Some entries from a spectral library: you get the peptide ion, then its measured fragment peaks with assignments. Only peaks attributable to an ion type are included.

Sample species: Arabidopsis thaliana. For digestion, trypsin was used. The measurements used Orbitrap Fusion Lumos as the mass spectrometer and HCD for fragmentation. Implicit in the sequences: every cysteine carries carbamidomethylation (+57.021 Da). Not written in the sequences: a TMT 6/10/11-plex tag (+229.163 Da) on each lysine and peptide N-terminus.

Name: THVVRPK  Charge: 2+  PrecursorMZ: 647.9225
110.072	3	imm H
230.171	51	cleaved tag
237.135	2	int. HV
303.224	8	a1
331.219	15	b1
376.276	10	y1
411.761	3	b5(2+)
414.287	2	y5(2+)
440.282	4	a2
450.266	2	b2-H2O
460.289	2	b6(2+)
468.278	16	b2
473.330	34	y2
474.301	2	y6-NH3(2+)
482.817	10	y6(2+)
492.305	2	int. HVVR
539.351	5	a3
567.346	16	b3
612.405	7	y3-NH3
629.430	4	y3
638.916	21	p-H2O(2+)
639.410	100	p-NH3(2+)
666.414	10	b4
711.474	9	y4-NH3
728.500	11	y4
805.490	8	b5-NH3
810.541	6	y5-NH3
822.516	6	b5
827.567	12	y5
947.595	3	y6-NH3
964.626	23	y6
Conf.: confident, 99%

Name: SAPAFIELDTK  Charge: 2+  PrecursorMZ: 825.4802
120.081	6	imm F
169.098	4	int. AP
229.119	3	int. LD
230.170	100	cleaved tag
289.207	12	a1
316.167	6	int. PAF
317.203	40	b1
360.245	39	a2
370.228	6	b2-H2O
376.276	43	y1
388.240	83	b2
477.324	97	y2
528.336	10	a4
556.329	25	b4
558.294	4	int. PAFIE
592.350	25	y3
631.863	4	y9(2+)
675.402	11	a5
703.398	33	b5
705.434	21	y4
788.485	5	a6
816.476	50	b6
834.477	36	y5
945.524	28	b7
947.560	26	y6
1058.605	12	b8
1094.626	12	y7
1165.659	9	y8
1173.632	51	b9
1262.715	74	y9
1274.681	8	b10
1333.752	12	y10
Conf.: confident, 99%